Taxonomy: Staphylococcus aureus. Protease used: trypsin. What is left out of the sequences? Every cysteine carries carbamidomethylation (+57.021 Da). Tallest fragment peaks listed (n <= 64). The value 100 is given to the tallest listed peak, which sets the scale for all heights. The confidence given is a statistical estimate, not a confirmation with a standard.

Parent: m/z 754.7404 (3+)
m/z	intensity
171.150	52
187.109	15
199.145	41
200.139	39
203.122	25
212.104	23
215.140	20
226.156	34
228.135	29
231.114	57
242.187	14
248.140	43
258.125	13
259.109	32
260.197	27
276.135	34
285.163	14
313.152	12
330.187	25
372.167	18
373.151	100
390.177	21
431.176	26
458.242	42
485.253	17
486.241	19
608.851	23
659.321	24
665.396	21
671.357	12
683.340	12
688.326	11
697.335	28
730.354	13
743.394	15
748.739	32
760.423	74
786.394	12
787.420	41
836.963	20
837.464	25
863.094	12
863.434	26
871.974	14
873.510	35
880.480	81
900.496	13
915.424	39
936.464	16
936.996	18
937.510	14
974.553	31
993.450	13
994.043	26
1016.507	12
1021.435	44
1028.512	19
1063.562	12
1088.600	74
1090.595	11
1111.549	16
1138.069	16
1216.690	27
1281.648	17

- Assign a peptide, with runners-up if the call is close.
  1) QFNISVEDIKNTLGNTDIIK	confident

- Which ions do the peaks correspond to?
  187.109,SV internal
200.139,NI-CO internal
215.140,TL internal
228.135,NI internal
242.187,y2-H2O
248.140,a2
258.125,b2-H2O
259.109,b2-NH3
260.197,y2
276.135,b2
372.167,b3-H2O
373.151,b3-NH3
390.177,b3
431.176,SVED internal
485.253,b4-H2O
486.241,b4-NH3
608.851,y11++
665.396,y12++
671.357,b6-H2O
743.394,y7-NH3
748.739,parent-H2O+++
760.423,y7
787.420,y14++
836.963,y15++
837.464,y15++ 13C
871.974,y16-NH3++
873.510,y8
880.480,y16++
915.424,b8-H2O
936.464,b17-H2O++
974.553,y9
994.043,y18++
1028.512,b9-H2O
1088.600,y10
1216.690,y11

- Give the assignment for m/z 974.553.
  The ion at m/z 974.553 is y9, corresponding to the last 9 residues (TLGNTDIIK), charge 1+.

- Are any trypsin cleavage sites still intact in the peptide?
  1, on the C-terminal side of K10.